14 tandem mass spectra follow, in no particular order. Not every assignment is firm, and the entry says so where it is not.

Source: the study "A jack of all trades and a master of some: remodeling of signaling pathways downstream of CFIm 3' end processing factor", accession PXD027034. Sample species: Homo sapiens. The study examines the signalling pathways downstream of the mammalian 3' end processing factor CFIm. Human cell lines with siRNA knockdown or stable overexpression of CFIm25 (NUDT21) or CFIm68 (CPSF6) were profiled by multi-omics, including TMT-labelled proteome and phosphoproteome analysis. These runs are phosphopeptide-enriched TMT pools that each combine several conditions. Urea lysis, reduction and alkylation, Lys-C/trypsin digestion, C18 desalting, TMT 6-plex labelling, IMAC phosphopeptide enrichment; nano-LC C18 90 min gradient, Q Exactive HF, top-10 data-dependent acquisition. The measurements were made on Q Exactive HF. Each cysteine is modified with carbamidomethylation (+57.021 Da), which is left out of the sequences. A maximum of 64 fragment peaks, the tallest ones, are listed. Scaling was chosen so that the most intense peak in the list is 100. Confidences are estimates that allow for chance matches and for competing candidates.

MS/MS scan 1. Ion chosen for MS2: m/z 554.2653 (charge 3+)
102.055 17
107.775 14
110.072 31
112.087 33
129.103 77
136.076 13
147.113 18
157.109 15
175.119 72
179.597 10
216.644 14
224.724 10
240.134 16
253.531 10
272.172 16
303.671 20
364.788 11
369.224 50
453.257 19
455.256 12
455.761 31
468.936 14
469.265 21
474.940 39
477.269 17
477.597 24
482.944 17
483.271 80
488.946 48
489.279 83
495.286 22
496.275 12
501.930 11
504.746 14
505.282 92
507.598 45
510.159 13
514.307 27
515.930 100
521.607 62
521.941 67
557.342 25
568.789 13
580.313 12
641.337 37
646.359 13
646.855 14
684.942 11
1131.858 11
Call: no confident match

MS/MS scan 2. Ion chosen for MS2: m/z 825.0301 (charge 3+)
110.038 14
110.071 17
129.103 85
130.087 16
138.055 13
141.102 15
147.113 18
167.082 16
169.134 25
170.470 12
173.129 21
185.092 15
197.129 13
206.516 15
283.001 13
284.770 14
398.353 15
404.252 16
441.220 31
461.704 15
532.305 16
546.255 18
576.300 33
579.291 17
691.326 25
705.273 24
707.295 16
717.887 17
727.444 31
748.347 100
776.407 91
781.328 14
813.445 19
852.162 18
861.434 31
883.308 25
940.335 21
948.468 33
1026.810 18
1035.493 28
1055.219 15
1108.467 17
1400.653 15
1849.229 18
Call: no confident match

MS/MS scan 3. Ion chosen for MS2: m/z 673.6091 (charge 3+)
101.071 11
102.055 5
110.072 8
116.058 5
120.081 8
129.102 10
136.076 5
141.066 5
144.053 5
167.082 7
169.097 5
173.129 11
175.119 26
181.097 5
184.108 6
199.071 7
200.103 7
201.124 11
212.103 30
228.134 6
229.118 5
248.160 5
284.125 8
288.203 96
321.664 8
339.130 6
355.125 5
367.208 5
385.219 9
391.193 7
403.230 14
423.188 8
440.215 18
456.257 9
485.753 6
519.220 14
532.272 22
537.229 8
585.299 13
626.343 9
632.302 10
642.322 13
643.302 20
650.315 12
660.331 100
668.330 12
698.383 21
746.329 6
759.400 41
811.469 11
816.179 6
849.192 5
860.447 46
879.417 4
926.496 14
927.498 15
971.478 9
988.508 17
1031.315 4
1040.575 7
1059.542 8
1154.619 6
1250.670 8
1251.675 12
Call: no confident match

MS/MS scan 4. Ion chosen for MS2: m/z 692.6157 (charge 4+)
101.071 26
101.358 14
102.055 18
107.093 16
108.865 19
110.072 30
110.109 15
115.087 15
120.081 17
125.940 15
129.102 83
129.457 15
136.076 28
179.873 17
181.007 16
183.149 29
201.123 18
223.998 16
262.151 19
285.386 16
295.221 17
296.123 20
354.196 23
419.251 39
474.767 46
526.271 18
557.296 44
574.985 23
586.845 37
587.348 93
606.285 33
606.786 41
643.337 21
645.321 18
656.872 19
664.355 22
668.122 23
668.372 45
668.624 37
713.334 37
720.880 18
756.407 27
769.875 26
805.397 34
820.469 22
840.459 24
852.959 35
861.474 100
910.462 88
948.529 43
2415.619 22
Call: not identified

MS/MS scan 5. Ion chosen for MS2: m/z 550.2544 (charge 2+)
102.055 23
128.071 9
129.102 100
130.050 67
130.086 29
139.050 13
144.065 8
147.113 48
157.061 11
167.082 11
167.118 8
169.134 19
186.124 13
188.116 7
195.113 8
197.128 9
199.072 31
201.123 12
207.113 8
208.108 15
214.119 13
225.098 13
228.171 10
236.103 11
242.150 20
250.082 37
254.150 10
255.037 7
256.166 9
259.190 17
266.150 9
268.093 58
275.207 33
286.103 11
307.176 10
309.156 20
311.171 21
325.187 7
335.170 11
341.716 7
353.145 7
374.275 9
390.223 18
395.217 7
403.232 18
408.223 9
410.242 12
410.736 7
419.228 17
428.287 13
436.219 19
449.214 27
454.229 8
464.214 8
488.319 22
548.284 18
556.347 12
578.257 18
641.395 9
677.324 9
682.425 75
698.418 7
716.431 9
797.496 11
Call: ESS[+79.9663]TKPDKK [uncertain]; or ES[+79.9663]STKPDKK [outside chance]; or ESST[+79.9663]KPDKK [outside chance]
Assignments (top candidate): {"y1-H2O": 129.102, "y1": 147.113, "y2": 275.207, "b2-H2O": 199.072, "y1-NH3": 130.086, "a1": 102.055, "y3": 390.223, "b3-H3PO4": 286.103, "y6": 716.431, "y6-H2O": 698.418}

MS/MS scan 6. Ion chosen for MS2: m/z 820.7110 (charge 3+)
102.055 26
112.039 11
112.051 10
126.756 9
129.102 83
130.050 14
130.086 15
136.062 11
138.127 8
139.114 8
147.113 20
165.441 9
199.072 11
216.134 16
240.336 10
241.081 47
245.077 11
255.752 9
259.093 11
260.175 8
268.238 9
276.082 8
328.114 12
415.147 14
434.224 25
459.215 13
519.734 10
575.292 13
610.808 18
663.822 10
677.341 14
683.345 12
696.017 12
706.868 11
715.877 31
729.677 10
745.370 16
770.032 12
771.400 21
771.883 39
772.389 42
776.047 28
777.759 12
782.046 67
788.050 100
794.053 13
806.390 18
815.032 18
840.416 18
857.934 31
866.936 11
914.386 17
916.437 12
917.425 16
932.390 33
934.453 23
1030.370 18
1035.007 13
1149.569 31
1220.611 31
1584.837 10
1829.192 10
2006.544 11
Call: [+42.0106]-SES[+79.9663]SSKSSQPLASKQEKDGTEK [outside chance]; or [+42.0106]-SESSSKS[+79.9663]SQPLASKQEKDGTEK [outside chance]; or [+42.0106]-SESSSKSS[+79.9663]QPLASKQEKDGTEK [outside chance]; or [+42.0106]-SESS[+79.9663]SKSSQPLASKQEKDGTEK [outside chance]
Assignments (top candidate): {"prec-H3PO4 3+": 788.050, "y1-H2O": 129.102, "b2-H2O": 241.081, "b9-H3PO4": 932.390, "y13 2+": 715.877, "y16-H2O 2+": 857.934, "y10": 1149.569, "y11": 1220.611, "a1": 102.055, "y4": 434.224, "y8": 934.453, "y14-NH3 2+": 771.400, "y1": 147.113, "b9": 1030.370, "y11 2+": 610.808, "prec-NH3 3+": 815.032, "y7": 806.390, "y8-NH3": 917.425, "int. SK": 216.134, "y1-NH3": 130.086, "b1": 130.050, "b4-H3PO4": 415.147, "y6": 677.341, "y10 2+": 575.292, "y8-NH3 2+": 459.215, "y8-H2O": 916.437, "b3-H3PO4": 328.114, "b2": 259.093, "y16 2+": 866.936, "y13-H2O 2+": 706.868}

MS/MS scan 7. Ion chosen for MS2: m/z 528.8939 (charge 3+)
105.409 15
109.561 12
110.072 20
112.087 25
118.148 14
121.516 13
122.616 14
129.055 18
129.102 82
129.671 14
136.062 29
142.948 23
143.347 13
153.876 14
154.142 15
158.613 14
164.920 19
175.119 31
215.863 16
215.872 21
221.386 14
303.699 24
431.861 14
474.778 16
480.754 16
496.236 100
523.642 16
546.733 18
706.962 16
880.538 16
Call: unknown

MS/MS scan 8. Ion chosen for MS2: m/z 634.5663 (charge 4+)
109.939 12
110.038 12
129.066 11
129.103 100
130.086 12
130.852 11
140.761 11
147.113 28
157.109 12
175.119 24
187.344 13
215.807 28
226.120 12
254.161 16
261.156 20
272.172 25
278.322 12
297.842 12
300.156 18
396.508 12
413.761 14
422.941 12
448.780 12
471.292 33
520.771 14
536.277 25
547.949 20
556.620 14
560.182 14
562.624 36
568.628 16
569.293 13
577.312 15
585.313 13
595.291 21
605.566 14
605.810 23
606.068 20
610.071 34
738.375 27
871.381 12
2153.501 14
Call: none found

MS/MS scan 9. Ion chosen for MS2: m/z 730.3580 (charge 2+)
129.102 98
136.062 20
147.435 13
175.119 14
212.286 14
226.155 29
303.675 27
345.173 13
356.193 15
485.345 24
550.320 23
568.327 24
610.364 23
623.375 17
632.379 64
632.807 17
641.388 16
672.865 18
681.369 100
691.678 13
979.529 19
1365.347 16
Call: none found

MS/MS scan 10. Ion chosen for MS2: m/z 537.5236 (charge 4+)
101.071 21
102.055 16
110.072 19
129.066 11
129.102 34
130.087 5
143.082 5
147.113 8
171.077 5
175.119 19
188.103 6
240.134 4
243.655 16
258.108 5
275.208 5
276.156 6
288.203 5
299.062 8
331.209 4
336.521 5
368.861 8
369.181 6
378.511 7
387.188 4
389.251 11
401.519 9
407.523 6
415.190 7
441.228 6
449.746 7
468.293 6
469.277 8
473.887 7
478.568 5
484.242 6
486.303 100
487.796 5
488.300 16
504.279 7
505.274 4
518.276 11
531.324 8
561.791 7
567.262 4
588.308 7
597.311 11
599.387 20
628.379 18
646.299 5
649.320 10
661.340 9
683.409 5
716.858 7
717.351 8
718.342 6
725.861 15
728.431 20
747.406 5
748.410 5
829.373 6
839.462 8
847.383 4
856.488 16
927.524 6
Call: KRKNSTGS[+79.9663]GHSAQELPTIR [uncertain]; or KRKNST[+79.9663]GSGHSAQELPTIR [outside chance]; or KRKNS[+79.9663]TGSGHSAQELPTIR [outside chance]
Assignments (top candidate): {"y4": 486.303, "Q immonium": 101.071, "y5": 599.387, "y6": 728.431, "H immonium": 110.072, "y1": 175.119, "y7": 856.488, "y4 2+": 243.655, "E immonium": 102.055, "b14-H3PO4 2+": 725.861, "b10-H3PO4 2+": 518.276, "b12-H3PO4 2+": 597.311, "y3": 389.251, "b13-H3PO4 2+": 661.340, "y7-NH3": 839.462, "y4-NH3": 469.277, "b10 3+": 378.511, "b13 3+": 473.887, "b9-H3PO4 2+": 449.746, "b11-H3PO4 2+": 561.791, "y4-H2O": 468.293, "int. ELPT": 441.228, "y8": 927.524, "b11 3+": 407.523, "b12 2+": 646.299, "int. QE": 258.108, "y2": 288.203, "b10 2+": 567.262}

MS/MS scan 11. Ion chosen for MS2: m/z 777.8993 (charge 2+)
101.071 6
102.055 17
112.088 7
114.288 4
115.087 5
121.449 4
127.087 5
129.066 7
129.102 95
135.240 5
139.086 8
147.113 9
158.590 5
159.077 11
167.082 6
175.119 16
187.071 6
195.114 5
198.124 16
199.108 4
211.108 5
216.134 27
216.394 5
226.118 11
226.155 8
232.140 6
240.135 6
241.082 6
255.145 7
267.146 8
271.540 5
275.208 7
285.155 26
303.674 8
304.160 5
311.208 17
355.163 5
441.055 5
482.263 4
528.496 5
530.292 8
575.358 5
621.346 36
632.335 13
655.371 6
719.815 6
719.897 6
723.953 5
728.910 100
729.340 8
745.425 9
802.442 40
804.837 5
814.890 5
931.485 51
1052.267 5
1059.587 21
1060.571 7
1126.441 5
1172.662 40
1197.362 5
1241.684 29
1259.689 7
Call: not identified

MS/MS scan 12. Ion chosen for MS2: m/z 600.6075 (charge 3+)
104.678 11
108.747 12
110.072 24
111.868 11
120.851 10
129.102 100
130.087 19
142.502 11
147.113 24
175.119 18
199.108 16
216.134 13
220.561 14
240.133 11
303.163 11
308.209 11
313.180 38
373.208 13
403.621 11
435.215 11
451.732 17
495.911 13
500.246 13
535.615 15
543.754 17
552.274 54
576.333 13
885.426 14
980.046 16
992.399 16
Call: no confident match

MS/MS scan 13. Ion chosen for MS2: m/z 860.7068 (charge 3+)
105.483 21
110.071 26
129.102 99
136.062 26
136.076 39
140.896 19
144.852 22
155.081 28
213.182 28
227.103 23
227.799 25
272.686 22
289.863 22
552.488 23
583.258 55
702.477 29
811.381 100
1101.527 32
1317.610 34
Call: not identified

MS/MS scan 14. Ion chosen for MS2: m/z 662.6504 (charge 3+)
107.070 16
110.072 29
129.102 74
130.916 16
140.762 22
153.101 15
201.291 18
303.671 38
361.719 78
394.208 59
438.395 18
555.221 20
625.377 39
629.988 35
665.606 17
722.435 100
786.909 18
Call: unassigned